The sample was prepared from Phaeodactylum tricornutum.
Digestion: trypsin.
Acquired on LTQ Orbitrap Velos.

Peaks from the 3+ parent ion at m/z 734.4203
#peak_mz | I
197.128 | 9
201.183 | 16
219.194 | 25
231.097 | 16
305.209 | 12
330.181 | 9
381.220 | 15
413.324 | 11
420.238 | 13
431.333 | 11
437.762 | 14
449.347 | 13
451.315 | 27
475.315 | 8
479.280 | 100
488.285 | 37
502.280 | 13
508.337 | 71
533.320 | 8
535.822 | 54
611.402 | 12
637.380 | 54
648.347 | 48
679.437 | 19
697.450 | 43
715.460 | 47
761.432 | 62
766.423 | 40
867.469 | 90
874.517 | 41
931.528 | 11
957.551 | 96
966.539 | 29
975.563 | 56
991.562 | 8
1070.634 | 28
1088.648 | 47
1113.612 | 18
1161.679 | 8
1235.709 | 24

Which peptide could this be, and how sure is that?
[+304.2054]-DIDLLTLFVTEQ[+0.9840]GK[+304.2054] 99%

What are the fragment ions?
231.097: internal TE, 305.209: tag ion, 420.238: b1, 451.315: y1, 508.337: y2, 533.320: b2, 637.380: y3, 648.347: b3, 761.432: b4, 766.423: y4, 867.469: y5, 874.517: b5, 957.551: b6-H2O, 966.539: y6, 975.563: b6, 1070.634: b7-H2O, 1088.648: b7, 1113.612: y7, 1235.709: b8

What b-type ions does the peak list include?
b1, b2, b3, b4, b5, b6, b7 and b8.

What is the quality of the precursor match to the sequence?
Calculation gives m/z 734.4224, hence an error of -2.8 ppm.

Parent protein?
Small ribosomal subunit protein bS18c (rps18, A0T0D4), residues 21 to 34.